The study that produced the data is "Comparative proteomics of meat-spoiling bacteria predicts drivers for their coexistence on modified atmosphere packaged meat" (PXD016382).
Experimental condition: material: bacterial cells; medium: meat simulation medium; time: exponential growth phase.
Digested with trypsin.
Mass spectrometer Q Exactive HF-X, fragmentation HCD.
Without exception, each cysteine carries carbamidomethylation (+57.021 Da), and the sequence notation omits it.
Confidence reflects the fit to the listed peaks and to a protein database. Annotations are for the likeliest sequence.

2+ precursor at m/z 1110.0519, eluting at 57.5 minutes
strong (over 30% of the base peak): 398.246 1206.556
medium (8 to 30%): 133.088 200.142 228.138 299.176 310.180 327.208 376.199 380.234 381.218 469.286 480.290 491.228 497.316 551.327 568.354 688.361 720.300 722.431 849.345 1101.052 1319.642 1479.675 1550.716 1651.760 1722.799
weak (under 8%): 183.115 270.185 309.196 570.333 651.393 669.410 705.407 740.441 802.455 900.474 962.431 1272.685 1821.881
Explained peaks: 200.142 is a2, 228.138 is b2, 270.185 is internal VVA, 309.196 is b3-18, 310.180 is b3-17, 327.208 is b3, 376.199 is y3, 380.234 is b4-18, 381.218 is b4-17, 398.246 is b4, 480.290 is b5-17, 491.228 is y4, 497.316 is b5, 551.327 is b6-17, 568.354 is b6, 651.393 is b7-18, 720.300 is y6, 722.431 is b8-18, 740.441 is b8, 849.345 is y7, 900.474 is b9, 962.431 is y8, 1101.052 is prec-18(2+), 1206.556 is y10, 1319.642 is y11, 1479.675 is y12, 1550.716 is y13, 1651.760 is y14, 1722.799 is y15, 1821.881 is y16
Plausible peptides:
  QVVAVATACIPFLENDDSNR | 0.90
Calculated monoisotopic mass: 2218.0688 Da
Precursor mass error: +9.2 ppm
Bonds covered: 14 of 19
Species: Carnobacterium divergens
Order taken from the database: Q1-V2, P11-F12, N15-D16, S18-R20